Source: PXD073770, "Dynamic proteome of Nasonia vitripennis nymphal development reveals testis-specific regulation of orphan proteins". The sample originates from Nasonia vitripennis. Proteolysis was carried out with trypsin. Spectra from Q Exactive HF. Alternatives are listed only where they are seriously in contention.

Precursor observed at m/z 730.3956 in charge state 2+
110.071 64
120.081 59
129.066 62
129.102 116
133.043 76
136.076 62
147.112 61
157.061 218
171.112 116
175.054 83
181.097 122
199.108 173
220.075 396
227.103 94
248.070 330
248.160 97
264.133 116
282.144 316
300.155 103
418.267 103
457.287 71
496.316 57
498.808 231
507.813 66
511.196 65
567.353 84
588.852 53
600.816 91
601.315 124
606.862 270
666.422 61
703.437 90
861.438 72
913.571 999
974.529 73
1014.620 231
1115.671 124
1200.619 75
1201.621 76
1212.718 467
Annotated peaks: 129.102 y1-H2O; 133.043 a1; 147.112 y1; 171.112 int. AV; 181.097 int. PT-H2O; 199.108 int. PT; 220.075 a2; 248.070 b2; 248.160 y2; 282.144 int. PTT-H2O; 300.155 int. PTT; 418.267 y4; 457.287 y9^2; 496.316 int. PLTAI; 498.808 y10-H2O^2; 507.813 y10^2; 567.353 int. PLTAIA; 606.862 y12^2; 703.437 y7; 913.571 y9; 1014.620 y10; 1115.671 y11; 1212.718 y12
Matches:
  C[Carbamidomethyl]SPTTPLTAIAVTK | 0.99
Elemental formula: C63H110N16O21S
Theoretical neutral mass: 1458.7752 Da
Intensity explained: 76%
Cleavages seen: 8 of 13
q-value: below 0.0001
Order taken from the database: C1-S2, P6-L7, T8-I10, A11-V12